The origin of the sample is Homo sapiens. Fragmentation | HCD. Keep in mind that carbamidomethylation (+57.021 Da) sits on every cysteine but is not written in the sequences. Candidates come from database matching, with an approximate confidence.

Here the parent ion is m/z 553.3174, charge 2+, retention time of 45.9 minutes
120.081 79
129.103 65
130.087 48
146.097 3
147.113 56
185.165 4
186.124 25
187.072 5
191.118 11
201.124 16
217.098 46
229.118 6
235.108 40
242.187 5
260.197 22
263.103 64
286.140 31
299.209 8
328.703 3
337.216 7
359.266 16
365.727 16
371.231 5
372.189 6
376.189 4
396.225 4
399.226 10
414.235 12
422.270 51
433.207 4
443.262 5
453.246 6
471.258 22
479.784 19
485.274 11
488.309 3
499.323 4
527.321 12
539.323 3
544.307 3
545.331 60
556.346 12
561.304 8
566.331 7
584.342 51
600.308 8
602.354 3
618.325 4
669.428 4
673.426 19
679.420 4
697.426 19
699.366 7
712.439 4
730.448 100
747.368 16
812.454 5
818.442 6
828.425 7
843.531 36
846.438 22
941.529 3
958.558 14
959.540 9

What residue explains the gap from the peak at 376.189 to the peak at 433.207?
Here the gap is 57.018, a match for glycine (G) with its residue mass of 57.021.

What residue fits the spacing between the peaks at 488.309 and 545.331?
Gap of 57.022 observed, consistent with residue mass 57.021 for glycine (G).

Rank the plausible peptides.
FDLGKGEVIK
Conf.: very strong, 99%

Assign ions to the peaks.
730.448: y7
120.081: imm(F)
129.103: y1-H2O
263.103: b2
545.331: y5
147.113: y1
422.270: y8 2+
130.087: y1-NH3
235.108: a2
843.531: y8
286.140: DLG internal
186.124: GK internal
846.438: b8
260.197: y2
471.258: b9-H2O 2+
673.426: y6
479.784: y9 2+
201.124: DL-CO internal
747.368: b7
359.266: y3
365.727: y7 2+
958.558: y9
414.235: DLGK internal
527.321: y5-H2O
399.226: GEVI internal
299.209: LGK internal
561.304: b5
828.425: b8-H2O
337.216: y6 2+
229.118: DL internal
818.442: a8
372.189: GKGE internal
242.187: y2-H2O
187.072: GE internal
376.189: b3
712.439: y7-H2O
618.325: b6
433.207: b4
328.703: y6-NH3 2+
544.307: prec-H2O 2+
941.529: y9-NH3
488.309: y4

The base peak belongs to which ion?
You are looking at y7 at m/z 730.448, which corresponds to the last 7 residues (GKGEVIK), charge 1+.

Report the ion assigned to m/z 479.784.
The peak at m/z 479.784 is the ion y9 2+, which here means the last 9 residues (DLGKGEVIK), charge 2+.

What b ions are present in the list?
b2, b3, b4, b5, b6, b7 and b8.

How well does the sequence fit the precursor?
The error is +2.1 ppm relative to the theoretical m/z of 553.3162.